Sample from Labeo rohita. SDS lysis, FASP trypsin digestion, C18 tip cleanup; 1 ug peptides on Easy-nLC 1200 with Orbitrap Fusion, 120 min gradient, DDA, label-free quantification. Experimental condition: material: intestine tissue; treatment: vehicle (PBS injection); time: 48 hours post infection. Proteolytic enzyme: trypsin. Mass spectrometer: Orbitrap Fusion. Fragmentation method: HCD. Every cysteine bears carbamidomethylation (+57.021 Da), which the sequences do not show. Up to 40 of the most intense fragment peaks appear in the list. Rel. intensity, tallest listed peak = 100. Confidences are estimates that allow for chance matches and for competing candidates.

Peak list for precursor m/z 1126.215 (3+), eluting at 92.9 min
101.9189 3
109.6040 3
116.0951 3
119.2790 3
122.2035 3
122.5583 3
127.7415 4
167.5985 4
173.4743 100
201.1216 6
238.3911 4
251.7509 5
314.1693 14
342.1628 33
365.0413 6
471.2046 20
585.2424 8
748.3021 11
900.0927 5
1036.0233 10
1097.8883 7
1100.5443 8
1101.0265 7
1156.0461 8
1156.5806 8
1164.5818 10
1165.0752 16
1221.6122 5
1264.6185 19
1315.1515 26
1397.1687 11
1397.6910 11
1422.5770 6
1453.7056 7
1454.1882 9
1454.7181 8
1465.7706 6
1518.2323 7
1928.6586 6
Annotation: y14 = 1465.7706, y19^2 = 1036.0233, y20^2 = 1100.5443, y21^2 = 1164.5818, y23^2 = 1264.6185, y24^2 = 1315.1515, y26^2 = 1453.7056, y27^2 = 1518.2323, b3 = 342.1628, b4 = 471.2046, b5 = 585.2424, b6 = 748.3021, y21-NH3^2 = 1156.0461, a3 = 314.1693, SL internal = 201.1216, y21^2 iso1 = 1165.0752
Sequence: (+42.01)-ADIENYTSLQEFTEDISHSGNRPILTAQGK
ID confidence: 90%
Alternative assignments: nothing close
PTMs: acetylation on the N-terminus
Molecular formula: C145H226N40O53
Calculated mass: 3375.6219 Da
Measured neutral mass: 3375.623 Da
Residues whose order the peaks leave open: A1-I3, S8-L9, F12-I16, S17-K30